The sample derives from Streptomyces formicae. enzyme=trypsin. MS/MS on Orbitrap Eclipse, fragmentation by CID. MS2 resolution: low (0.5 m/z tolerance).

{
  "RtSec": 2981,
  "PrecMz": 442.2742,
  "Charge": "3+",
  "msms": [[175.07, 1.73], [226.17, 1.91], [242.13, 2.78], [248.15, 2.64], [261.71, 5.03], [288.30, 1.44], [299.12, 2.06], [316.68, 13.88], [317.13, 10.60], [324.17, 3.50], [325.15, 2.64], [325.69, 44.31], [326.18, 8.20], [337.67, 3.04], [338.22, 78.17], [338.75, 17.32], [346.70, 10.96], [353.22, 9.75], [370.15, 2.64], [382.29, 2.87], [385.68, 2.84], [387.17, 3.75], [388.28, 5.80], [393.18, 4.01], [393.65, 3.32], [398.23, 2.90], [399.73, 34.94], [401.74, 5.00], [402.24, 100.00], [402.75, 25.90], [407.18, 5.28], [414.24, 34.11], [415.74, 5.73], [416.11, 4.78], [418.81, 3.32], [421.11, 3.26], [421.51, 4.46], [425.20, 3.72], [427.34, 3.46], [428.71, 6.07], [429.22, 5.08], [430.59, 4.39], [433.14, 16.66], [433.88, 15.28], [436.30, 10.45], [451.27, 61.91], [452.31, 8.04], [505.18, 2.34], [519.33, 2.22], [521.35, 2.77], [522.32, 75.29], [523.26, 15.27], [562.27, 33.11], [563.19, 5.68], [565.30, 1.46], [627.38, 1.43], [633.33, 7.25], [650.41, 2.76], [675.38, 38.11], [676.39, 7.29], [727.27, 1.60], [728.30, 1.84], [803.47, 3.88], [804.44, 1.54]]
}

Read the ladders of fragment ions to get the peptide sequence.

The precursor has m/z 442.2742 and charge 3+, which gives a neutral mass of 1323.801 Da.

From the C-terminus, the y series, with water plus one proton (19.018) as its origin:
y1 451.27: +432.25 = K(+304.21)
y2 522.32: +71.05 = A
y3 650.41: +128.09 = Q
From the last y ion to the intact peptide (MH+): 674.40 = a stretch that the mass alone does not identify

b ions in order from the N-terminus, measured from a proton (1.007):
b2 505.18: +504.17 = perhaps A + E, or L/I + S, or T + V, after taking off the terminal +304.21 (order unknown)
b3 562.27: +57.09 = G
b4 675.38: +113.11 = L/I
b5 803.47: +128.09 = Q
The gap from the last b ion to the whole peptide (MH+, less water) is 503.33, which corresponds to perhaps A + K(+304.21) (order unknown)

Sequence with mass gaps: (504.17 Da)GLQAK[TMTpro]. L is written for L/I.

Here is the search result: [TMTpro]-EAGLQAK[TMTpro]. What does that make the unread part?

- [TMTpro]-EA: calculated 504.287, observed 504.17
Whole peptide: calculated 1323.801 Da, measured 1323.801.

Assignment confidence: secure, 99%
Explained peaks: 451.27 y1+; 522.32 y2+; 650.41 y3+; 325.69 y3++; 382.29 y4++; 505.18 b2+; 562.27 b3+; 675.38 b4+; 338.22 b4++; 803.47 b5+; 402.24 b5++; 633.33 y3-NH3+; 436.30 precursor-H2O+++; 452.31 y1+ isotope; 523.26 y2+ isotope; 563.19 b3+ isotope; 676.39 b4+ isotope; 804.44 b5+ isotope